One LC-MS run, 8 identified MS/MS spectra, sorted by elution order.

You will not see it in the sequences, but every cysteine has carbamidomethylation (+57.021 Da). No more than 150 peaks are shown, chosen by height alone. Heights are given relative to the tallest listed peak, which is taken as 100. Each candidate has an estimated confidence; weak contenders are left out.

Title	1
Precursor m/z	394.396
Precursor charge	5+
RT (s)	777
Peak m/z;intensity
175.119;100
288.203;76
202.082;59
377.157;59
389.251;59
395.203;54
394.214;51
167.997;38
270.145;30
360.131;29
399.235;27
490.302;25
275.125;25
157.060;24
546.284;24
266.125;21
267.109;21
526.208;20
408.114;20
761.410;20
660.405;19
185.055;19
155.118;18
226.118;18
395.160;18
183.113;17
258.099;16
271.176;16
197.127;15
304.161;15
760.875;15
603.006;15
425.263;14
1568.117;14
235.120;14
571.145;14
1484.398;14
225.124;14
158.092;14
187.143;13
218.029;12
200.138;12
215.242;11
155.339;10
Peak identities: y(1) = 175.12 | y(2) = 288.20 | y(3) = 389.25 | y(4) = 490.30 | y(6) = 660.41 | y(7) 2+ = 399.24 | b(2) = 202.08 | y(1)-NH3 = 158.09 | y(2)-NH3 = 271.18 | y(13)-H2O 2+ = 760.88 | b(2)-NH3 = 185.06 | EH internal = 267.11 | HH internal = 275.13
ID: SNIDSNEHHHHGITTIR
How sure: 90%
Molecular formula: C81H126N30O28
Share of listed intensity explained: 42%
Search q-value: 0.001
Species: Mus musculus

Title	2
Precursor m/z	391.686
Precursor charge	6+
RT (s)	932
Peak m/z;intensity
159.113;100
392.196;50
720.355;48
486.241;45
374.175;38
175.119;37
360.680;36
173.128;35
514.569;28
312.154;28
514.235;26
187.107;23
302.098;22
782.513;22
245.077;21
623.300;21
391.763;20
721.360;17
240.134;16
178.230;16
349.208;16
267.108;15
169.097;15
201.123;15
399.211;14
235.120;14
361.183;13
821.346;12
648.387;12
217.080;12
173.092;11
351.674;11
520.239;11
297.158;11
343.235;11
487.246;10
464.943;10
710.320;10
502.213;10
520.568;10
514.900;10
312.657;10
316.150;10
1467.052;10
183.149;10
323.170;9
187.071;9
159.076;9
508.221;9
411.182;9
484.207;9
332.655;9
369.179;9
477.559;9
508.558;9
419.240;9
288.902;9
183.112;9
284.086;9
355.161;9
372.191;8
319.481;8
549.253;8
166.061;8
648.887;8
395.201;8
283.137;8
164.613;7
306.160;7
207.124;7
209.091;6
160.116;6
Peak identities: y(1) = 175.12 | y(3) = 399.21 | y(4) = 486.24 | y(5) = 623.30 | y(5) 2+ = 312.15 | y(6) = 720.36 | y(6) 2+ = 360.68 | y(13) 3+ = 520.24 | b(2) = 201.12 | b(3) = 316.15 | b(5) = 502.21 | y(6)-H2O 2+ = 351.67 | b(2)-H2O = 183.11 | b(5)-H2O = 484.21 | a(2) = 173.13 | DEG-H2O internal = 284.09 | DEG internal = 302.10 | KEH internal = 395.20 | y(5) 2+ isotope = 312.66 | y(6) 2+ isotope = 361.18 | y(4) isotope = 487.25 | y(13) 3+ isotope = 520.57 | y(6) isotope = 721.36
ID: SLDEGVSVEGEKEHEPHSSHR
How sure: 90%
Molecular formula: C96H149N31O38
Share of listed intensity explained: 38%
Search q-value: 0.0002
Species: Mus musculus

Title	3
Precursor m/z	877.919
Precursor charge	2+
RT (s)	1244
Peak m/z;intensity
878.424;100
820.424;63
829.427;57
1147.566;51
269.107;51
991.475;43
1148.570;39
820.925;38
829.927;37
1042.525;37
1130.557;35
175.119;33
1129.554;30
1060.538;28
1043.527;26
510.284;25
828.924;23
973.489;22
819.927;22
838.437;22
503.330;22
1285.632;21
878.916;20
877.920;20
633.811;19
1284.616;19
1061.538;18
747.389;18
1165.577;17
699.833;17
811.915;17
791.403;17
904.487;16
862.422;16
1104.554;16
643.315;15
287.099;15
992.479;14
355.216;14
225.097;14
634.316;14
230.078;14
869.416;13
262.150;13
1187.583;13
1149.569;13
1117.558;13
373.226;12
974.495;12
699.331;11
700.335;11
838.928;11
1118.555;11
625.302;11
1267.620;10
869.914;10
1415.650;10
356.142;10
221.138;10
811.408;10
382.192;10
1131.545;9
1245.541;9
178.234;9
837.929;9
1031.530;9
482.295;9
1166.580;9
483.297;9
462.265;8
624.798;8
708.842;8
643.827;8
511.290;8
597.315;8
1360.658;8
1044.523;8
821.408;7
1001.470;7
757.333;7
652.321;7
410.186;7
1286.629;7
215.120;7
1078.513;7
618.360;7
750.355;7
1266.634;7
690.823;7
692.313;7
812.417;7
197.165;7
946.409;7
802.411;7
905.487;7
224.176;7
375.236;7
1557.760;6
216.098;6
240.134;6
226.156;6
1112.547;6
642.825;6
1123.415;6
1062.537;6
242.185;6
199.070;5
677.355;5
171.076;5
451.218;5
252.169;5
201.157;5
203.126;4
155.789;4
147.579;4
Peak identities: y(1) = 175.12 | y(2) = 262.15 | y(3) = 375.24 | y(4) = 462.27 | y(6) = 677.36 | y(7) = 791.40 | y(8) = 904.49 | y(11) = 1245.54 | y(13) 2+ = 757.33 | b(2) = 242.19 | b(3) = 373.23 | b(4) = 510.28 | b(5) = 597.32 | y(10)-H3PO4 = 1060.54 | y(11)-H3PO4 = 1147.57 | y(12)-H3PO4 = 1284.62 | y(12)-H3PO4 2+ = 642.83 | y(13)-H3PO4 = 1415.65 | b(2)-H2O = 224.18 | b(3)-H2O = 355.22 | b(8)-H2O = 946.41 | parent-H3PO4 2+ = 828.92 | parent 2+ = 877.92 | LMH internal = 382.19 | b(4) isotope = 511.29 | y(8) isotope = 905.49 | y(10)-H3PO4 isotope = 1061.54 | y(10)-H3PO4 2nd isotope = 1062.54 | y(11)-H3PO4 isotope = 1148.57 | y(11)-H3PO4 2nd isotope = 1149.57
ID: KLMHSSS[Phospho]LNNTSISR
How sure: 85%
Also possible: KLMHSS[Phospho]SLNNTSISR, probability 15%
Molecular formula: C68H120N23O27PS
Share of listed intensity explained: 26%
Species: Mus musculus

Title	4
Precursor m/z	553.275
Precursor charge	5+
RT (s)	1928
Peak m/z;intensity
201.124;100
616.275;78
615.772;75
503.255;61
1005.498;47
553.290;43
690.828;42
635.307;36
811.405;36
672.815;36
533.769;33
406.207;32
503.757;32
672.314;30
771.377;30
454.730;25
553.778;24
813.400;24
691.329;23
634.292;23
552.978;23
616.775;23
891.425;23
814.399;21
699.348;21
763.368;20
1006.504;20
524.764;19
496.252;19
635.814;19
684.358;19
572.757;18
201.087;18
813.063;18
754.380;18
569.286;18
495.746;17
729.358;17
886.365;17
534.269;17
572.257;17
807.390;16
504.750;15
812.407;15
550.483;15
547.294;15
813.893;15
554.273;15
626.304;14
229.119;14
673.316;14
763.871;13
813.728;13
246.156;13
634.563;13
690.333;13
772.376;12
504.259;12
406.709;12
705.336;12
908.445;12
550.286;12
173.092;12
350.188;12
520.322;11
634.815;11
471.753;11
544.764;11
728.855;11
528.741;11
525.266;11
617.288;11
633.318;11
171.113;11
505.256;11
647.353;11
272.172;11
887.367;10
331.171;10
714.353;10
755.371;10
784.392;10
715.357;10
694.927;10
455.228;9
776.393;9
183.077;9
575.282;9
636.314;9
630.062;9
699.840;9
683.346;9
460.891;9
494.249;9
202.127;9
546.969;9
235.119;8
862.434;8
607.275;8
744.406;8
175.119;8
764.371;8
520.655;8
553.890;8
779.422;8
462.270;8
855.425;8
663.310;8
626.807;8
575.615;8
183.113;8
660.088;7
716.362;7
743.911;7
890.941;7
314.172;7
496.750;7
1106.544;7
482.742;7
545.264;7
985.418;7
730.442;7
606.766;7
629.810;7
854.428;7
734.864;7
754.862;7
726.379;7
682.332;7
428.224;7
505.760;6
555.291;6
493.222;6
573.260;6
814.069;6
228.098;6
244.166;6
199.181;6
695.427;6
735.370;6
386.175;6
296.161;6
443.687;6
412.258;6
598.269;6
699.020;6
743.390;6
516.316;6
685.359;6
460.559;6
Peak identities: y(1) = 175.12 | y(2) = 272.17 | y(4) = 547.29 | y(5) = 684.36 | y(6) = 771.38 | y(7) = 908.45 | y(7) 2+ = 454.73 | y(8) = 1005.50 | y(8) 2+ = 503.26 | y(9) = 1106.54 | y(10) 2+ = 635.31 | y(11) 2+ = 699.35 | y(12) 2+ = 734.86 | y(13) 2+ = 763.37 | y(15) 2+ = 862.43 | y(15) 3+ = 575.28 | y(16) 2+ = 890.94 | y(23) 3+ = 813.06 | b(2) = 229.12 | b(15) 2+ = 683.35 | y(7)-NH3 = 891.43 | y(8)-H2O 2+ = 494.25 | y(9)-H2O 2+ = 544.76 | y(10)-H2O 2+ = 626.30 | y(11)-H2O 2+ = 690.33 | y(11)-NH3 2+ = 690.83 | y(13)-NH3 2+ = 754.86 | b(10)-H2O 2+ = 482.74 | a(2) = 201.12 | SSR internal = 331.17 | PSSR internal = 428.22 | PTGAQ internal = 455.23 | a(2) isotope = 202.13 | y(8) 2+ isotope = 503.76 | y(8) 2+ 2nd isotope = 504.26 | y(9)-H2O 2+ isotope = 545.26 | y(15) 3+ isotope = 575.62 | y(10)-H2O 2+ isotope = 626.81 | y(10) 2+ isotope = 635.81 | y(10) 2+ 2nd isotope = 636.31 | y(5) isotope = 685.36 | y(11)-NH3 2+ isotope = 691.33 | y(12) 2+ isotope = 735.37 | y(13)-NH3 2+ isotope = 755.37 | y(13) 2+ isotope = 763.87 | y(13) 2+ 2nd isotope = 764.37 | y(6) isotope = 772.38 | y(23) 3+ isotope = 813.40 | y(23) 3+ 2nd isotope = 813.73 | y(23) 3+ 3rd isotope = 814.07 | y(8) isotope = 1006.50
ID: DLPSSRPGTAGPTGAQYTPHSHQFPR
How sure: 99%
Molecular formula: C120H180N38O38
Share of listed intensity explained: 39%
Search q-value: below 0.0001
Species: Mus musculus

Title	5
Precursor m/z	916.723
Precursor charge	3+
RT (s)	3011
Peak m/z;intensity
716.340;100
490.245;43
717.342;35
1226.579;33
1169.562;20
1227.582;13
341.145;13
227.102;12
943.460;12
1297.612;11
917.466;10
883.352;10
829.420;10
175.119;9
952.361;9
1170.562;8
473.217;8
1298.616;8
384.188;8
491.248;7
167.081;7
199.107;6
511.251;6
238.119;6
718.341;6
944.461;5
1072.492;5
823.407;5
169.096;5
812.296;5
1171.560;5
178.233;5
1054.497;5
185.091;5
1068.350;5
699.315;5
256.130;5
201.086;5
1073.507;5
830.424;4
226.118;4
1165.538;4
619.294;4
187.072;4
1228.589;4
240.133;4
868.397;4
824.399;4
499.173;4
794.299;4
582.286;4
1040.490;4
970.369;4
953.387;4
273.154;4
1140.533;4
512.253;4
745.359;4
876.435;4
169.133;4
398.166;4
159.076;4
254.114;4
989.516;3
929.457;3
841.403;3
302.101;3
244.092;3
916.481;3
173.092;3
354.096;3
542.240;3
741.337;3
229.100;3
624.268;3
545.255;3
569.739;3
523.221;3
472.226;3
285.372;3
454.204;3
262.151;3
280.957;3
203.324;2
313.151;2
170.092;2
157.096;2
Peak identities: y(1) = 175.12 | y(2) = 262.15 | y(4) = 490.25 | y(5) = 619.29 | y(6) = 716.34 | y(7) = 829.42 | y(8) = 943.46 | y(9) = 1072.49 | y(10) = 1169.56 | y(11) = 1226.58 | y(12) = 1297.61 | b(3) = 302.10 | b(10) = 1068.35 | y(4)-H2O = 472.23 | y(4)-NH3 = 473.22 | y(6)-NH3 = 699.32 | y(9)-H2O = 1054.50 | b(5)-H3PO4 = 499.17 | b(8)-H3PO4 = 812.30 | b(9)-H3PO4 = 883.35 | b(10)-H3PO4 = 970.37 | PS-CO internal = 157.10 | AS internal = 159.08 | PS-H2O internal = 167.08 | EA-CO internal = 173.09 | PS internal = 185.09 | GE internal = 187.07 | PE-CO internal = 199.11 | EA internal = 201.09 | AGP internal = 226.12 | PE internal = 227.10 | PM internal = 229.10 | ASP-H2O internal = 238.12 | EN internal = 244.09 | ASP internal = 256.13 | PEN internal = 341.15 | PSAQ internal = 384.19 | GPEN internal = 398.17 | y(4) isotope = 491.25 | y(6) isotope = 717.34 | y(6) 2nd isotope = 718.34 | y(7) isotope = 830.42 | y(8) isotope = 944.46 | y(10) isotope = 1170.56 | y(10) 2nd isotope = 1171.56 | y(11) isotope = 1227.58 | y(11) 2nd isotope = 1228.59 | y(12) isotope = 1298.62
ID: DGEQS[Phospho]PSEASPSAQAGPENIPEPMSR
How sure: 85%
Also possible: DGEQSPS[Phospho]EASPSAQAGPENIPEPMSR, probability 5%; DGEQSPSEAS[Phospho]PSAQAGPENIPEPMSR, probability 5%
Molecular formula: C108H171N32O48PS
Share of listed intensity explained: 76%
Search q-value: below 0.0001
Species: Mus musculus

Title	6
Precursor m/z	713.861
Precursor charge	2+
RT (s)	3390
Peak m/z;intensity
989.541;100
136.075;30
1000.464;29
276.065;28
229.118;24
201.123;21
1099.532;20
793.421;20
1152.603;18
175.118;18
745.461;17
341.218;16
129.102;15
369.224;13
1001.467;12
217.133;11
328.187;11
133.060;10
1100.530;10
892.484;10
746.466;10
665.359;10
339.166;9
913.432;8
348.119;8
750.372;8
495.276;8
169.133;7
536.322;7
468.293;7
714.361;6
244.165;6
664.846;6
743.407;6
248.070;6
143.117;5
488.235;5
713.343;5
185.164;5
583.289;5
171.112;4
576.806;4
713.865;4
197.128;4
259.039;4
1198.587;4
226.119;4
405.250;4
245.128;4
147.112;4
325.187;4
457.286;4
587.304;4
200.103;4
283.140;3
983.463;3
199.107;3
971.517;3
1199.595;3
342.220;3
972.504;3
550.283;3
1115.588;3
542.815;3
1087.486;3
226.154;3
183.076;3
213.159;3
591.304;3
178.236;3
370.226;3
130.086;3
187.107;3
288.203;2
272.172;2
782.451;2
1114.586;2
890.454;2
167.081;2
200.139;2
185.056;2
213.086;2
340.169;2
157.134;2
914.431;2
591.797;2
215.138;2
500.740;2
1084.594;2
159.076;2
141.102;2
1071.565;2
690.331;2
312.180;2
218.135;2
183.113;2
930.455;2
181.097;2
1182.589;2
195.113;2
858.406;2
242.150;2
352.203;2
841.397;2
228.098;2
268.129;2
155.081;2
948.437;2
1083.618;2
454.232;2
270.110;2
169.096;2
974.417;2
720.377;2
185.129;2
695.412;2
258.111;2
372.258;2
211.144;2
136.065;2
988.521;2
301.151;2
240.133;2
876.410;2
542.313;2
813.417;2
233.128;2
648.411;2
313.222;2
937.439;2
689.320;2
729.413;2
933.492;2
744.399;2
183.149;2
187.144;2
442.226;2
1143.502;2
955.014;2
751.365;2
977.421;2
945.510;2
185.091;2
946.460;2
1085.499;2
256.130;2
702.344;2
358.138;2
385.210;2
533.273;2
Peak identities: y(1) = 175.12 | y(2) = 312.18 | y(4) = 587.30 | y(5) = 750.37 | y(6) = 913.43 | y(7) = 1000.46 | y(7) 2+ = 500.74 | y(8) = 1099.53 | y(9) = 1198.59 | b(2) = 229.12 | b(3) = 328.19 | y(3)-NH3 = 442.23 | a(2) = 201.12 | immonium Y = 136.08 | y(6) isotope = 914.43 | y(7) isotope = 1001.47 | y(8) isotope = 1100.53 | y(9) isotope = 1199.60
ID: DLVVSYYQFHR
How sure: 99%
Molecular formula: C67H95N17O18
Share of listed intensity explained: 25%
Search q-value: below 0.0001
Species: Mus musculus
Probably mixed in: DCYPVQETFIR [z=2] - b(2) = 276.07 | y(2) = 288.20 | y(4) = 536.32 | y(5) = 665.36 | y(6) = 793.42 | y(7) = 892.48 | y(8) = 989.54 | y(9) = 1152.60

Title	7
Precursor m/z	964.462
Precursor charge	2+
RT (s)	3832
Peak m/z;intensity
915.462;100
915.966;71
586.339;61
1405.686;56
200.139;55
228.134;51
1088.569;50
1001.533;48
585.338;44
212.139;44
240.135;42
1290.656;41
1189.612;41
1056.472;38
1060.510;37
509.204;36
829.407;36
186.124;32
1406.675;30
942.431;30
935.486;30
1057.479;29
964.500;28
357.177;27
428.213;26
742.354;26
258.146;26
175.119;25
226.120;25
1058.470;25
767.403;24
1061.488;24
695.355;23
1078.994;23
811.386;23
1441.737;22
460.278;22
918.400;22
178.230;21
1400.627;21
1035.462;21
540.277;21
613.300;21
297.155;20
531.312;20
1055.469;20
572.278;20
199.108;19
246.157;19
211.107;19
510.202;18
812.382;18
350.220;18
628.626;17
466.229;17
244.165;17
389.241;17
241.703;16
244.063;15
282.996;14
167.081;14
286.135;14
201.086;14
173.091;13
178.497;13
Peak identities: y(3) = 389.24 | y(4) = 460.28 | y(5) = 531.31 | y(9) = 1001.53 | y(10) = 1088.57 | y(11) = 1189.61 | y(12) = 1290.66 | y(13) = 1405.69 | y(14) 2+ = 767.40 | y(2)-H2O = 258.15 | b(3)-H3PO4 = 240.14 | b(4)-H3PO4 = 297.16 | b(6)-H3PO4 = 540.28 | b(9)-H3PO4 = 829.41 | parent-H3PO4 2+ = 915.46 | PMELAA internal = 613.30 | parent-H3PO4 2+ isotope = 915.97
ID: GS[Phospho]LGKDTTSPMELAALEK
How sure: 99%
Molecular formula: C78H135N20O32PS
Share of listed intensity explained: 35%
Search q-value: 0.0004
Species: Mus musculus
Probably mixed in: NLEAVETLGSTSTICSDK [z=2] - b(2) = 228.13 | b(3) = 357.18 | b(4) = 428.21 | y(4) = 509.20 | y(10) = 1055.47

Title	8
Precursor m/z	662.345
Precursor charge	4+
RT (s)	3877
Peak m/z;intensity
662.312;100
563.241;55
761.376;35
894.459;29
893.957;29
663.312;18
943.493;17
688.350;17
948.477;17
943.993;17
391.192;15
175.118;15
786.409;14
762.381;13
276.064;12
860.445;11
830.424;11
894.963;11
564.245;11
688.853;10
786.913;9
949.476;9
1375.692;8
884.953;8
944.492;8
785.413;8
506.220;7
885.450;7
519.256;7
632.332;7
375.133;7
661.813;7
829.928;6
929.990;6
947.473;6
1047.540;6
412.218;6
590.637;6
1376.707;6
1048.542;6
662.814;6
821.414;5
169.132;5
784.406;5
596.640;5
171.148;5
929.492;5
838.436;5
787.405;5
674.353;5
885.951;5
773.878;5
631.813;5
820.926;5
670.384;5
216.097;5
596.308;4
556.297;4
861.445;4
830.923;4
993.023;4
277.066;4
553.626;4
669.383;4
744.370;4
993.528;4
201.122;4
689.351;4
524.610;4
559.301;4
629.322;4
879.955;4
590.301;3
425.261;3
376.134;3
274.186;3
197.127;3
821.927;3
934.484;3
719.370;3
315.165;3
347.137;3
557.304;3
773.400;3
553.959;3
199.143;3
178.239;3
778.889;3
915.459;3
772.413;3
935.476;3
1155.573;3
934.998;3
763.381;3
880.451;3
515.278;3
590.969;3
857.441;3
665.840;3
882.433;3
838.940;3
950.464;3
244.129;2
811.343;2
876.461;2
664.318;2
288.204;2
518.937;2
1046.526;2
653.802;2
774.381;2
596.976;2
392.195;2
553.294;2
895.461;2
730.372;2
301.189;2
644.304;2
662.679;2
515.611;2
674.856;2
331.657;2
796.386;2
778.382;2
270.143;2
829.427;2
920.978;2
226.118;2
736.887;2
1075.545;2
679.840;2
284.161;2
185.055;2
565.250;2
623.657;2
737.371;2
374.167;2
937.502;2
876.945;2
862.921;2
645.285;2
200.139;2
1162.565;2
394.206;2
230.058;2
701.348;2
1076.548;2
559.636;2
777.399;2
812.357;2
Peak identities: y(1) = 175.12 | y(3) = 391.19 | y(4) = 506.22 | y(5) = 563.24 | y(6) 2+ = 331.66 | y(7) = 761.38 | y(8) = 860.45 | y(10) = 1075.55 | b(2) = 244.13 | b(3) = 315.17 | b(5) = 519.26 | b(6) = 632.33 | b(7) = 719.37 | b(8) = 882.43 | b(11) 2+ = 631.81 | b(12) = 1375.69 | b(12) 2+ = 688.35 | b(13) 2+ = 736.89 | b(14) 2+ = 786.41 | b(14) 3+ = 524.61 | b(15) 2+ = 829.93 | b(15) 3+ = 553.63 | b(16) 2+ = 893.96 | b(16) 3+ = 596.31 | b(17) 2+ = 943.49 | b(17) 3+ = 629.32 | b(18) 2+ = 993.02 | y(3)-NH3 = 374.17 | y(6)-H2O = 644.30 | y(6)-NH3 = 645.29 | b(2)-H2O = 226.12 | b(12)-NH3 2+ = 679.84 | b(14)-H2O 2+ = 777.40 | b(15)-H2O 2+ = 820.93 | b(15)-NH3 2+ = 821.41 | b(16)-H2O 2+ = 884.95 | b(17)-H2O 2+ = 934.48 | PV-CO internal = 169.13 | VV-CO internal = 171.15 | PV internal = 197.13 | VV internal = 199.14 | LS internal = 201.12 | SQ internal = 216.10 | PVS internal = 284.16 | PVSQ internal = 412.22 | y(3) isotope = 392.20 | b(15) 3+ isotope = 553.96 | y(5) isotope = 564.25 | y(5) 2nd isotope = 565.25 | b(16) 3+ isotope = 596.64 | b(16) 3+ 2nd isotope = 596.98 | b(12) 2+ isotope = 688.85 | b(12) 2+ 2nd isotope = 689.35 | y(7) isotope = 762.38 | y(7) 2nd isotope = 763.38 | b(14) 2+ isotope = 786.91 | b(15) 2+ isotope = 830.42 | b(15) 2+ 2nd isotope = 830.92 | y(8) isotope = 861.45 | b(16)-H2O 2+ isotope = 885.45 | b(16)-H2O 2+ 2nd isotope = 885.95 | b(16) 2+ isotope = 894.46 | b(16) 2+ 2nd isotope = 894.96 | b(16) 2+ 3rd isotope = 895.46 | b(17) 2+ isotope = 943.99 | b(17) 2+ 2nd isotope = 944.49 | b(18) 2+ isotope = 993.53 | y(10) isotope = 1076.55 | b(12) isotope = 1376.71
ID: KDAGFLSYKDHLPVSQVVVGDTDR
How sure: 99%
Molecular formula: C117H184N32O38
Share of listed intensity explained: 57%
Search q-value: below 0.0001
Species: Mus musculus
Probably mixed in: CDVYDIMHLR [z=2] - b(2) = 276.06 | y(2) = 288.20 | b(3) = 375.13 | y(3) = 425.26 | y(4) = 556.30 | y(5) = 669.38 | y(6) = 784.41 | y(7) = 947.47

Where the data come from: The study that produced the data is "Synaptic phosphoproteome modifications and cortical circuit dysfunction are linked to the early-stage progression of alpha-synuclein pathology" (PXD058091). Sample organism: Mus musculus. The proteins underwent trypsin digestion. Fragmentation: HCD; instrument: Orbitrap Fusion Lumos.